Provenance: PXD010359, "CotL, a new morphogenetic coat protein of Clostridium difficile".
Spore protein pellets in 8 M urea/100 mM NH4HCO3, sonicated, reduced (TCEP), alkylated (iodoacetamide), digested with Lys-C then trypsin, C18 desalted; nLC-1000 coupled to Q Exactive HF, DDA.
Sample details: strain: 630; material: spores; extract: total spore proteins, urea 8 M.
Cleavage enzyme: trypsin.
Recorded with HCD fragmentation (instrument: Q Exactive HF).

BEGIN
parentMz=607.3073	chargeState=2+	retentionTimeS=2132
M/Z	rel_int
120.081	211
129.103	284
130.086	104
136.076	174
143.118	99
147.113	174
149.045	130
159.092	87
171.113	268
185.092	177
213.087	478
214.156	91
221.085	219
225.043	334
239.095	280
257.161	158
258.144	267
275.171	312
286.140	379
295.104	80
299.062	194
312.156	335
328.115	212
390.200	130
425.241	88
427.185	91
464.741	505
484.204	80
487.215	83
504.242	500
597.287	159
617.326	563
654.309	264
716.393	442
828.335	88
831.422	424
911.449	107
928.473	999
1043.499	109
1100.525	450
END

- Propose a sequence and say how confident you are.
  IGDPDVINDQK
Conf.: 0.99

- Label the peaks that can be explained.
  129.103 = y1-H2O, 130.086 = y1-NH3, 143.118 = a2, 147.113 = y1, 171.113 = b2, 185.092 = DP-CO internal, 213.087 = DP internal, 257.161 = y2-H2O, 258.144 = a3, 275.171 = y2, 286.140 = b3, 312.156 = PDV internal, 328.115 = DPD internal, 390.200 = y3, 425.241 = PDVI internal, 427.185 = DPDV internal, 464.741 = y8++, 487.215 = y4-NH3, 504.242 = y4, 597.287 = b6, 617.326 = y5, 654.309 = PDVIND internal, 716.393 = y6, 831.422 = y7, 911.449 = y8-NH3, 928.473 = y8, 1043.499 = y9, 1100.525 = y10

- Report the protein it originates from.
  Peptide chain release factor 1 (prfA, Q180Y2), residues 19 to 29.

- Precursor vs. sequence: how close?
  That is an error of +1.2 ppm, since the calculated m/z is 607.3066.